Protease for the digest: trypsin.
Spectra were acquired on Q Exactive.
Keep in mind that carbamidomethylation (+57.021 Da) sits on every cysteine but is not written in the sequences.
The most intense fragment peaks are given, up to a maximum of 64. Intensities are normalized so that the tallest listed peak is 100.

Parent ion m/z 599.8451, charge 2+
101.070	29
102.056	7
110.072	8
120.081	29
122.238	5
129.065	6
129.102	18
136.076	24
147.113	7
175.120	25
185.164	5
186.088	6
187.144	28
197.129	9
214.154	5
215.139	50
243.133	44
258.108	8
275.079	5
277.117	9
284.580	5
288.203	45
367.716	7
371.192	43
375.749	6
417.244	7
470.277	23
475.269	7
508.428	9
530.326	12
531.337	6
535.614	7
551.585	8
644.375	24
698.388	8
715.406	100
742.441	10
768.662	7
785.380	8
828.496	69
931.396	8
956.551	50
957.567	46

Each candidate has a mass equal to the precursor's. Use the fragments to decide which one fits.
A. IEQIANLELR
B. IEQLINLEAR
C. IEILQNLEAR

Candidate A: IEQIANLELR.

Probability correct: 99%
Explained peaks: 715.406 [y(6)] | 828.496 [y(7)] | 215.139 [a(2)] | 956.551 [y(8)] | 288.203 [y(2)] | 243.133 [b(2)] | 371.192 [b(3)] | 101.070 [Q immonium] | 175.120 [y(1)] | 644.375 [y(5)] | 530.326 [y(4)] | 698.388 [y(6)-NH3] | 258.108 [int(EQ)] | 417.244 [y(3)] | 102.056 [E immonium] | 186.088 [int(AN)]